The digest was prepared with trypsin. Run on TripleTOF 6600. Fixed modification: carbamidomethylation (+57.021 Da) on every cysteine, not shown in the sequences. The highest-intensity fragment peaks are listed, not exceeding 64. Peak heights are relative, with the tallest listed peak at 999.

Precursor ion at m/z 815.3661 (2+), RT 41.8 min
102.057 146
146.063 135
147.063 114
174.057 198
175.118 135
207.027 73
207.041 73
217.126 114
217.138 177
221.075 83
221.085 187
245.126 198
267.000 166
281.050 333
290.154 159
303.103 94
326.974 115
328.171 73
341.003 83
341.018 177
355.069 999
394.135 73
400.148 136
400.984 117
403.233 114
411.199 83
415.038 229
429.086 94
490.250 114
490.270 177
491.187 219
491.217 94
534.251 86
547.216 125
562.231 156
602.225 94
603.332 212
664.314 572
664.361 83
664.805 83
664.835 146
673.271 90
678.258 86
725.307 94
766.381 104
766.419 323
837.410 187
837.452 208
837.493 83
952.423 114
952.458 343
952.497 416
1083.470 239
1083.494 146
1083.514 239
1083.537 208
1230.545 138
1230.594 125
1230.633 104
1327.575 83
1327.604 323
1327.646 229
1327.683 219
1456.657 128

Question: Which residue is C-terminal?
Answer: Arginine, i.e. R.

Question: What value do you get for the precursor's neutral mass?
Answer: Applying (m/z − 1.00728) × 2 yields 1628.718 Da.

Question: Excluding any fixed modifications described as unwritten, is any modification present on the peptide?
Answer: Yes, acetylation on the N-terminus.

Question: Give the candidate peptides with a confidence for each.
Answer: (+42.01)-MEPFMDAYLSIDR
Reliability: confident, 99%

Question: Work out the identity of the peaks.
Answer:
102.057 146 immonium E
146.063 135 a1
147.063 114 ?
174.057 198 b1
175.118 135 y1
207.027 73 ?
207.041 73 ?
217.126 114 ?
217.138 177 ?
221.075 83 ?
221.085 187 ?
245.126 198 ?
267.000 166 ?
281.050 333 ?
290.154 159 y2
303.103 94 b2
326.974 115 ?
328.171 73 ?
341.003 83 ?
341.018 177 ?
355.069 999 ?
394.135 73 ?
400.148 136 b3
400.984 117 ?
403.233 114 y3
411.199 83 ?
415.038 229 ?
429.086 94 ?
490.250 114 ?
490.270 177 y4
491.187 219 int(PFMD)
491.217 94 ?
534.251 86 ?
547.216 125 b4
562.231 156 int(PFMDA)
602.225 94 ?
603.332 212 y5
664.314 572 y11^2
664.361 83 ?
664.805 83 y11^2 iso1
664.835 146 ?
673.271 90 ?
678.258 86 b5
725.307 94 ?
766.381 104 ?
766.419 323 y6
837.410 187 ?
837.452 208 y7
837.493 83 ?
952.423 114 ?
952.458 343 y8
952.497 416 ?
1083.470 239 ?
1083.494 146 ?
1083.514 239 y9
1083.537 208 ?
1230.545 138 ?
1230.594 125 y10
1230.633 104 ?
1327.575 83 ?
1327.604 323 ?
1327.646 229 y11
1327.683 219 ?
1456.657 128 y12

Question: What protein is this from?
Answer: EF-hand domain-containing protein (T265_08510, A0A074ZK01), residues 1 to 13.

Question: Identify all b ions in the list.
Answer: b1, b2, b3, b4 and b5.

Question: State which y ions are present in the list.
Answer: y1, y2, y3, y4, y5, y6, y7, y8, y9, y10, y11 and y12.

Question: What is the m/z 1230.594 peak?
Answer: Assignment for m/z 1230.594: y10, i.e. the last 10 residues (FMDAYLSIDR), charge 1+.